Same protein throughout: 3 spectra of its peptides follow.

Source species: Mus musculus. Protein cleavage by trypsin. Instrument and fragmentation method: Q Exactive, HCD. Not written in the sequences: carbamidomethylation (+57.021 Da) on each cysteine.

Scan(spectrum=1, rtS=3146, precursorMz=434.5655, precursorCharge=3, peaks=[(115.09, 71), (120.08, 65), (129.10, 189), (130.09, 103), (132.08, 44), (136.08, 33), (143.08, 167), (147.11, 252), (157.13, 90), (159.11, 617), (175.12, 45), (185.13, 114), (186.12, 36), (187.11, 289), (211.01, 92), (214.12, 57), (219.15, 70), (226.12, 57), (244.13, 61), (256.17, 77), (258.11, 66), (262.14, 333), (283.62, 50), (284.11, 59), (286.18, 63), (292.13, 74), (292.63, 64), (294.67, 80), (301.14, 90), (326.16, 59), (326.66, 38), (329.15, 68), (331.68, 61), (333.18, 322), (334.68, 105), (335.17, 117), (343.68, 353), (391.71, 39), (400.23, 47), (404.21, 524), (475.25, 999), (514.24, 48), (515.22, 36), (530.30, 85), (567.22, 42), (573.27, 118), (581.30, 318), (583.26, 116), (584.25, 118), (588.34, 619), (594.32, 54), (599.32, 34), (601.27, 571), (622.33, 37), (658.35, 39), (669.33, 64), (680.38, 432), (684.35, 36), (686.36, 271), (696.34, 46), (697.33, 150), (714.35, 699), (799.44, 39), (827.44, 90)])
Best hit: NQRDSILAAADK
Estimated confidence: 99%
Annotation: int. AA-CO = 115.09; y1-H2O = 129.10; y1-NH3 = 130.09; int. AA = 143.08; y1 = 147.11; int. LA-CO = 157.13; int. LA = 185.13; int. AAA = 214.12; y2-H2O = 244.13; int. LAA = 256.17; int. AAD = 258.11; y2 = 262.14; b5-H2O²⁺ = 292.13; b5-NH3²⁺ = 292.63; y6²⁺ = 294.67; b5²⁺ = 301.14; int. AAAD = 329.15; y3 = 333.18; y4 = 404.21; y5 = 475.25; b4 = 514.24; y10²⁺ = 530.30; a5 = 573.27; b5-H2O = 583.26; b5-NH3 = 584.25; y6 = 588.34; y11²⁺ = 594.32; b5 = 601.27; a6 = 686.36; b6-H2O = 696.34; b6-NH3 = 697.33; b6 = 714.35; b7 = 827.44

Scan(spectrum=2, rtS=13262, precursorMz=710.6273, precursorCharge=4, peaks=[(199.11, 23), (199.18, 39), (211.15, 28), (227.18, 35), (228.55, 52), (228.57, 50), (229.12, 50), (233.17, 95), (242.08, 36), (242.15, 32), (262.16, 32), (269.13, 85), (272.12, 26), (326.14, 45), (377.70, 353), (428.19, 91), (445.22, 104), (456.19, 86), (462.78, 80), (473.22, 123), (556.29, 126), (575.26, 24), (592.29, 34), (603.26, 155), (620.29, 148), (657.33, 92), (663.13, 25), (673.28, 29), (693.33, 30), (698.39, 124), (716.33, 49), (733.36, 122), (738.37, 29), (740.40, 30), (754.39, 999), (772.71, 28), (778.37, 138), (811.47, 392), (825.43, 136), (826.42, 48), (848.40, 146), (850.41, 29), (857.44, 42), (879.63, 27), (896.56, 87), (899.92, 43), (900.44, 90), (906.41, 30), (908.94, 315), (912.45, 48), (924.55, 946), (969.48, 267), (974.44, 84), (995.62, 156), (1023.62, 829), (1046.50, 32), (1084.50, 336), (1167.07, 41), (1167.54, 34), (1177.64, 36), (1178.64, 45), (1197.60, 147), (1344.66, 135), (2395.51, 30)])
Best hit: AIEREVLLVPGNGFFIDGSAPTSFFR
Estimated confidence: 99%
Annotation: int. PT = 199.11; int. LL-CO = 199.18; int. LL = 227.18; int. EV = 229.12; int. PGN = 269.13; int. PGNG = 326.14; y6²⁺ = 377.70; b8²⁺ = 462.78; int. PGNGF = 473.22; y4 = 556.29; int. PGNGFF = 620.29; y5 = 657.33; b6 = 698.39; y6 = 754.39; b7 = 811.47; y7 = 825.43; a8 = 896.56; y17-H2O²⁺ = 899.92; y17²⁺ = 908.94; y8 = 912.45; b8 = 924.55; y9 = 969.48; b9 = 1023.62; y10 = 1084.50; y11 = 1197.60; y12 = 1344.66

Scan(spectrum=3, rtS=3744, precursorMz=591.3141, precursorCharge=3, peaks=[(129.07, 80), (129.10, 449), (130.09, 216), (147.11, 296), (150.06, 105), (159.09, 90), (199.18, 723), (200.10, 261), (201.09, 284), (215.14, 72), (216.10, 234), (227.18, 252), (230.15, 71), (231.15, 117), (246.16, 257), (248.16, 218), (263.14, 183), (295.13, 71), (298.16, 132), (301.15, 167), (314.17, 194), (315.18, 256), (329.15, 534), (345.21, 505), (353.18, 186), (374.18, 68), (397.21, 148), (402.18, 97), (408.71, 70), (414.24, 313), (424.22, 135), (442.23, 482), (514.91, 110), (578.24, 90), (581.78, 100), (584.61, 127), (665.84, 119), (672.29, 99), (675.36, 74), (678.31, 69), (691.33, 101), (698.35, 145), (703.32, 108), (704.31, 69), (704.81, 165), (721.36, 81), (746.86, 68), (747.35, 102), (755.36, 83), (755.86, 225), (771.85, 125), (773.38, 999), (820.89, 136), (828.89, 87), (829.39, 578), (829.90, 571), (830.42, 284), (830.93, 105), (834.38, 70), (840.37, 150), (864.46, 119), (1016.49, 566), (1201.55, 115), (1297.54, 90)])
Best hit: ILSQWKPEDSKDPTK
Estimated confidence: 99%
Annotation: y1-H2O = 129.10; y1-NH3 = 130.09; y1 = 147.11; immonium W = 159.09; a2 = 199.18; b2 = 227.18; y2-H2O = 230.15; y2 = 248.16; y3 = 345.21; int. SQW = 402.18; y4-H2O = 442.23; y11²⁺ = 665.84; int. PEDSKD = 672.29; y6 = 675.36; y13²⁺ = 773.38; y9 = 1016.49

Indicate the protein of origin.
Kynurenine/alpha-aminoadipate aminotransferase, mitochondrial (Aadat, Q9WVM8).

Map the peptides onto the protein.
ILSQWKPEDSKDPTK (174-188), NQRDSILAAADK (328-339), AIEREVLLVPGNGFFIDGSAPTSFFR (374-399).

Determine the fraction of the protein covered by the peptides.
Covered residues: 53/425 (12%).